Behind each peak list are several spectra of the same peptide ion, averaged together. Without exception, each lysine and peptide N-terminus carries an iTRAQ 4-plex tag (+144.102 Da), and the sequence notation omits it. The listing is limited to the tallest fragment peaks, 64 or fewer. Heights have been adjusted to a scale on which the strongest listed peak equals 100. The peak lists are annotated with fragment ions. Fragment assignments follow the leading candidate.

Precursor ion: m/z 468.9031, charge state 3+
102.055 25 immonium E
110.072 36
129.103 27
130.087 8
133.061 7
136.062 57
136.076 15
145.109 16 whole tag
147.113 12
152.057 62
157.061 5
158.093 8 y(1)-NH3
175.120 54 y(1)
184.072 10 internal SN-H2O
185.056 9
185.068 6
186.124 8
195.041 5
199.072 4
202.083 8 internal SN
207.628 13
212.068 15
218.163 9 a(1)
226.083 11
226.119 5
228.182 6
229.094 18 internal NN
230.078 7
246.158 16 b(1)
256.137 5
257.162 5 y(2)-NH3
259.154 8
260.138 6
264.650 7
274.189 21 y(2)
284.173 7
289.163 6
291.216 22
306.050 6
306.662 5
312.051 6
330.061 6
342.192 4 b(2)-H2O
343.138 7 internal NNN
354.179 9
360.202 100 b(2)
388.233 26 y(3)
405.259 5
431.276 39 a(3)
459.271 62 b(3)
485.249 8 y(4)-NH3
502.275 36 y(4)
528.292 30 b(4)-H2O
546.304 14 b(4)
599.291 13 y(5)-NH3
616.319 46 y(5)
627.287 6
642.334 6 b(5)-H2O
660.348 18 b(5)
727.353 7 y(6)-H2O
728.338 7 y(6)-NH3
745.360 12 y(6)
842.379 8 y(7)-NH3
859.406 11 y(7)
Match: TNVSNENNNVR
Probability: 99%
Calculated monoisotopic mass: 1403.6875 Da

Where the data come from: The biological source of the sample is Plasmodium falciparum. Precursor fragmentation: HCD.